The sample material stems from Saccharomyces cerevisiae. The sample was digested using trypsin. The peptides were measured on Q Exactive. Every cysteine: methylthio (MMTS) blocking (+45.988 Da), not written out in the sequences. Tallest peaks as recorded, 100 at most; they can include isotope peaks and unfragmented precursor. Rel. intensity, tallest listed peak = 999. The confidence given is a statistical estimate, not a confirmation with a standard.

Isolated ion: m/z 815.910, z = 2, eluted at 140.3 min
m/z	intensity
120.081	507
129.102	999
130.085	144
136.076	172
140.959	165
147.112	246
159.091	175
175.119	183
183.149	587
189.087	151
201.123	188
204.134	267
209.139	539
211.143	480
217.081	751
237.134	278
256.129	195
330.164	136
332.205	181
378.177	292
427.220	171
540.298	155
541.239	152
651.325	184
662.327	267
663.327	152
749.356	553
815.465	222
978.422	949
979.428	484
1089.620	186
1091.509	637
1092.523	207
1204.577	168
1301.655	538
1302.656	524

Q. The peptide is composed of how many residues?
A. Residues: 14.

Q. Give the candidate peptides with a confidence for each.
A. SELPLLNDSPFNER
Confidence in the match: almost certain, 99%
Also possible: none in contention

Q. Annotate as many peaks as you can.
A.
- 120.081: F immonium
- 175.119: y1
- 183.149: internal-LP-28
- 189.087: a2
- 211.143: internal-LP
- 217.081: b2
- 330.164: b3
- 427.220: b4
- 540.298: b5
- 651.325: y11^2
- 662.327: y5
- 663.327: y5 13C
- 749.356: y6
- 978.422: y8
- 979.428: y8 13C
- 1091.509: y9
- 1204.577: y10
- 1301.655: y11
- 1302.656: y11 13C

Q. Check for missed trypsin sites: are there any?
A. Missed cleavages: none.